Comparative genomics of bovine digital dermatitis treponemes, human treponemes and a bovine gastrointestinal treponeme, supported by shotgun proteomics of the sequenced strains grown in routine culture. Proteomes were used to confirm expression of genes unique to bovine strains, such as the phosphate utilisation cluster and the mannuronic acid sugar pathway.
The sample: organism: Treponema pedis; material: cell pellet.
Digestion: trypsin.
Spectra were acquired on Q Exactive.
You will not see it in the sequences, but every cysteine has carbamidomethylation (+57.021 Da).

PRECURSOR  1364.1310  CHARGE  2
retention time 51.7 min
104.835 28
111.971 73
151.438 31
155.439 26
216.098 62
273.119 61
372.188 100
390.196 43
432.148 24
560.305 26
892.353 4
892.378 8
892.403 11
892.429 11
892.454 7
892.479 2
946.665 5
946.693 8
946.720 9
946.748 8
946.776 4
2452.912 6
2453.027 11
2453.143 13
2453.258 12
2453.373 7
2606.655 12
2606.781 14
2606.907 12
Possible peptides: {"NTGVIGSSVIHCFDYNAACTGLNEK": "90%"}
PTMs: only the fixed ones; Monoisotopic mass: 2726.2429 Da; Mass error: +1.7 ppm; Matched intensity: 46%; Precursor neutral mass: 2726.247 Da
Peak labels: y3+ at 390.196, y5+ at 560.305, b2+ at 216.098, b3+ at 273.119, b4+ at 372.188